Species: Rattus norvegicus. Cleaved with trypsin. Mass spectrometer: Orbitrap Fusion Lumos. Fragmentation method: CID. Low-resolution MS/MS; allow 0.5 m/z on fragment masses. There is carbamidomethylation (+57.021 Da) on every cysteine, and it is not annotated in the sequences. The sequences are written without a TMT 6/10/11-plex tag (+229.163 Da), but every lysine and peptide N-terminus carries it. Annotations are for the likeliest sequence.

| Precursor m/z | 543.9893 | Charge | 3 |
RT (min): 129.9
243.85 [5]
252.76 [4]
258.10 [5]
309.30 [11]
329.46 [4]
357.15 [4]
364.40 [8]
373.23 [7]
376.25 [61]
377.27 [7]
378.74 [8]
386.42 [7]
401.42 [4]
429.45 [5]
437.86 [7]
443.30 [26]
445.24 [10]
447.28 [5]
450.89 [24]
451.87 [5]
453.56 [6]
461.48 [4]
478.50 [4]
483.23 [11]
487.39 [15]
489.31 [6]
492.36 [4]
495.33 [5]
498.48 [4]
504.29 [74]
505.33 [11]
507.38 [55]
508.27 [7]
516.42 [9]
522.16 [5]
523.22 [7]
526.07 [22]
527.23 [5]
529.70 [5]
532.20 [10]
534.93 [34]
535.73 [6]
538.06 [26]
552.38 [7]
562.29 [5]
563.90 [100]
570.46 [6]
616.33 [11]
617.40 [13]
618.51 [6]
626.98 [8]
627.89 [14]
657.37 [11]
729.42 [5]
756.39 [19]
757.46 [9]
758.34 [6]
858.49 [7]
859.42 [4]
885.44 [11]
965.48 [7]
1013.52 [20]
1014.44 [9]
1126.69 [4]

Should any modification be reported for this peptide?
Modifications to report: none.

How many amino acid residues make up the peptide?
Residue count: 10.

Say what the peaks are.
y1 +K = 376.25, y2 +Q = 504.29, y2 2+ = 252.76, y3 +L = 617.40, y3 2+ = 309.30, y4 2+ +Q = 373.23, y5 2+ +E = 437.86, y6 2+ +V = 487.39, b4 = 657.37, b5 +V = 756.39, b5 2+ = 378.74, b6 +E = 885.44, b7 +Q = 1013.52, b7 2+ = 507.38, b8 +L = 1126.69, b8 2+ = 563.90, b9 2+ +Q = 627.89, a2 or b6 2+ = 443.30, precursor-H2O 3+ = 538.06, y1 isotope = 377.27, y2 isotope = 505.33, y3 isotope = 618.51, b5 isotope = 757.46, b7 isotope = 1014.44

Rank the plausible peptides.
LQGEVEQLQK (prob. 85%); alternatively REQLEQIQK (prob. 10%)
More than one peptide fits the precursor and some of the fragments.